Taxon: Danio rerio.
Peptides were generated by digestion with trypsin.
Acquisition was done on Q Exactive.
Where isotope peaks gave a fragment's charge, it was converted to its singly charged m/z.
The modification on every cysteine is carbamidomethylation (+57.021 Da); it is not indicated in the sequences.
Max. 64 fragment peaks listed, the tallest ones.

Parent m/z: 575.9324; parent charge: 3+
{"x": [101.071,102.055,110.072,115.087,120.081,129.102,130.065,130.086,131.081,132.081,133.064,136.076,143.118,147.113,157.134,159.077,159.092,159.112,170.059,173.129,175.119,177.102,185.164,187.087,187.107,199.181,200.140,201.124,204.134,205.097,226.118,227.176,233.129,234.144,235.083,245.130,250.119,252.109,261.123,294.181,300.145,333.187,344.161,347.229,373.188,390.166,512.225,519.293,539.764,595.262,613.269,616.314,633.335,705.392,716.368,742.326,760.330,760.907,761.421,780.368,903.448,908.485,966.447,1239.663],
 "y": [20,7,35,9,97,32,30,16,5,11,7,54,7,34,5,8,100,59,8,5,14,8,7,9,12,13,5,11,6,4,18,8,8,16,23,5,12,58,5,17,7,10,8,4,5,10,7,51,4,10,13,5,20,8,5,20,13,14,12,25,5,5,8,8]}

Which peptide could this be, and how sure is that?
1. NHPYTFWM(+15.99)NPQFK (very strong, 99%)

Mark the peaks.
m/z 101.071: imm(Q)
m/z 110.072: imm(H)
m/z 120.081: imm(F)
m/z 129.102: y1-18
m/z 130.086: y1-17
m/z 136.076: imm(Y)
m/z 147.113: y1
m/z 159.092: imm(W)
m/z 226.118: int. PQ
m/z 233.129: int. PY-28
m/z 235.083: b2-17
m/z 252.109: b2
m/z 261.123: int. PY
m/z 294.181: y2
m/z 373.188: int. PQF
m/z 512.225: b4
m/z 519.293: y4
m/z 595.262: b5-18
m/z 613.269: b5
m/z 616.314: y5-17
m/z 633.335: y5
m/z 716.368: y6-64
m/z 742.326: b6-18
m/z 780.368: y6
m/z 966.447: y7

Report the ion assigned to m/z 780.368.
The ion observed at m/z 780.368 is y6. It represents the last 6 residues (MNPQFK), charge 1+.